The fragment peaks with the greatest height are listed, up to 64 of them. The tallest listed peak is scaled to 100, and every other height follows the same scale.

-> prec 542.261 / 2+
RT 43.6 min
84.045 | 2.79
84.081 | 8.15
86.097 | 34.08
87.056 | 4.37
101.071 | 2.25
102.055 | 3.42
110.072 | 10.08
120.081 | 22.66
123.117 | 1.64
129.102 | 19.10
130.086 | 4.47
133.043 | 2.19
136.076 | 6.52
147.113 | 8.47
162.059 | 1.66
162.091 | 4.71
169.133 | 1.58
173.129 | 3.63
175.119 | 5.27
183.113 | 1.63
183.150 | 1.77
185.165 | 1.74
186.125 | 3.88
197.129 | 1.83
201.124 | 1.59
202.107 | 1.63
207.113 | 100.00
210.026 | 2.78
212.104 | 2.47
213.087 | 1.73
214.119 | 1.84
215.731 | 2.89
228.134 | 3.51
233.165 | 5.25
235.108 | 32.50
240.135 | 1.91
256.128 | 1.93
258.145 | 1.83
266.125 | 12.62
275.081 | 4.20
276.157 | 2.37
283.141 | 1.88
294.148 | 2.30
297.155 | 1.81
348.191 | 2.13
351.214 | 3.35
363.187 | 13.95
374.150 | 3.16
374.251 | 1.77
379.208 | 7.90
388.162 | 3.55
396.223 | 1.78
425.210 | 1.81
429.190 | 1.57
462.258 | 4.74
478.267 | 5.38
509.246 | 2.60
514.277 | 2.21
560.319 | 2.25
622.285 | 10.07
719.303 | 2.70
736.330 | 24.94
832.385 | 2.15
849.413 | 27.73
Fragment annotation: 147.113 (y1 +K), 276.157 (y2 +E), 363.187 (y3 +S), 462.258 (y4 +V), 622.285 (y5 +C(cam)), 736.330 (y6 +N), 849.413 (y7 +L), 425.210 (y7(2+)), 235.108 (b2 +SF), 348.191 (b3 +L), 129.102 (y1-H2O), 130.086 (y1-NH3), 258.145 (y2-H2O), 719.303 (y6-NH3), 832.385 (y7-NH3), 207.113 (a2), 228.134 (int(LN)), 275.081 (int(NC(cam))), 374.150 (int(NC(cam)V)), 388.162 (int(LNC(cam))), 84.045 (immonium E-H2O), 84.081 (immonium K-NH3), 86.097 (immonium L/I), 87.056 (immonium N), 102.055 (immonium E), 120.081 (immonium F), 133.043 (immonium C(cam))
Interpretation: SFLNC(cam)VSEK
Confidence: 99%
Runners-up: -
Modifications: carbamidomethylation on C5 | Chemical formula: C46H74N12O16S | Intensity explained: 75% | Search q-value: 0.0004 | Measured neutral mass: 1082.507 Da | Order not shown by the fragments: S1-F2

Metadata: The biological material was derived from Ectocarpus siliculosus. Recorded for this sample: strain: Ec32; material: histones from isolated nuclei; extract: acid-extracted histones, SDS-PAGE gel band, protease digest. The sample was digested using trypsin. Tandem mass spectra were obtained on Q Exactive HF-X by means of HCD fragmentation.